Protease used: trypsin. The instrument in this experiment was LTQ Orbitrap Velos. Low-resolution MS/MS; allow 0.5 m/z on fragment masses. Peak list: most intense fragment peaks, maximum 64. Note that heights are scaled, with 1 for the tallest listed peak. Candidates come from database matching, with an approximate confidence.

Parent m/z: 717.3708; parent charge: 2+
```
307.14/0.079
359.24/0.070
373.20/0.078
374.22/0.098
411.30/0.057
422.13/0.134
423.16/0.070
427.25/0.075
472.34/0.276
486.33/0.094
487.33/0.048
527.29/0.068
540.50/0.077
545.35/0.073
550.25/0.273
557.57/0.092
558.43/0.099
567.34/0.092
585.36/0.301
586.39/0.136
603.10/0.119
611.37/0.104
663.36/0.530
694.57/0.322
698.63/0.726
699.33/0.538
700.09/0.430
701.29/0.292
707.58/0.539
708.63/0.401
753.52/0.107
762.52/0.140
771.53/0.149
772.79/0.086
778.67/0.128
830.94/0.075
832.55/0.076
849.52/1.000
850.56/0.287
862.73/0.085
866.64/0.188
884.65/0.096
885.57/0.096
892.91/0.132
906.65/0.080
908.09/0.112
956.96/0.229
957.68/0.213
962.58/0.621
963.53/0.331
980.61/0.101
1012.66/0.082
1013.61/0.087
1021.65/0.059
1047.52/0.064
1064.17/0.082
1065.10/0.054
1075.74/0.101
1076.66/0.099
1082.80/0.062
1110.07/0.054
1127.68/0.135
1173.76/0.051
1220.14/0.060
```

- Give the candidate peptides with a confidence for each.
  VSGDIISVIQDC[Carbamidomethyl]K 99%

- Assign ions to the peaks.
  m/z 849.52: y7
m/z 962.58: y8
m/z 663.36: y5
m/z 963.53: y8 13C
m/z 585.36: b6
m/z 850.56: y7 13C
m/z 472.34: b5
m/z 550.25: y4
m/z 866.64: b9-H2O
m/z 771.53: b8
m/z 762.52: y6
m/z 586.39: b6 13C
m/z 1127.68: b11
m/z 422.13: y3
m/z 753.52: b8-H2O
m/z 1075.74: y9
m/z 884.65: b9
m/z 567.34: b6-H2O
m/z 1012.66: b10
m/z 307.14: y2
m/z 832.55: y7-NH3
m/z 359.24: b4
m/z 1173.76: y10-NH3

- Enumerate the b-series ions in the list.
  b4, b5, b6, b8, b9, b10 and b11.

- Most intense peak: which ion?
  m/z 849.52 is labelled y7, which refers to the last 7 residues (SVIQDCK), charge 1+.